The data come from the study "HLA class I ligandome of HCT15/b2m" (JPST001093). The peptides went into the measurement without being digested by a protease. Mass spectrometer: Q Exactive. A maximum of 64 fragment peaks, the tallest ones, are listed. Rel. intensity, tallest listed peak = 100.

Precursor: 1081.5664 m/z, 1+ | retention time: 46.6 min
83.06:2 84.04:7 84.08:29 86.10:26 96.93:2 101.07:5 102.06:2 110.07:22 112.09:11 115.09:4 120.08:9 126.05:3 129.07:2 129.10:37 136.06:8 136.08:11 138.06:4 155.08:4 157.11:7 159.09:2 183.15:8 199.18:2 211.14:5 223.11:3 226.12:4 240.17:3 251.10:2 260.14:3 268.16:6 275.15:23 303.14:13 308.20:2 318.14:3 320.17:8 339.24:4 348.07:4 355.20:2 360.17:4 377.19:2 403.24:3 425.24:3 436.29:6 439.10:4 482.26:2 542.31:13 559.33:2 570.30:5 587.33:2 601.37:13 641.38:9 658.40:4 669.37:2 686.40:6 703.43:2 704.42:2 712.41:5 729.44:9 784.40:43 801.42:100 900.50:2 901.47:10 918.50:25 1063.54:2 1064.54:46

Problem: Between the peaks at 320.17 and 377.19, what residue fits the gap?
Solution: Gap 57.02: glycine (G), residue mass 57.02.

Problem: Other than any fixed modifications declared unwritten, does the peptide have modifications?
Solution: No.

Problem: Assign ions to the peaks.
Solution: 801.42 = b7, 1064.54 = precursor-17, 784.40 = b7-17, 86.10 = Imm-L/I, 112.09 = Imm-R-17, 136.08 = Imm-Y, 320.17 = b2, 183.15 = internal PI-28, 686.40 = b6, 268.16 = internal GPI, 570.30 = b5-17, 211.14 = internal PI, 658.40 = a6, 155.08 = internal GP, 425.24 = internal PIVD, 318.14 = internal YGP, 559.33 = a5, 900.50 = b8, 669.37 = b6-17, 587.33 = b5, 377.19 = b3

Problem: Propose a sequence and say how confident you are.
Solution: RYGPIVDVY (98%)

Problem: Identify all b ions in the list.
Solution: b2, b3, b5, b6, b7 and b8.

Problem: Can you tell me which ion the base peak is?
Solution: The peak at m/z 801.42 belongs to b7, i.e. the first 7 residues (RYGPIVD), charge 1+.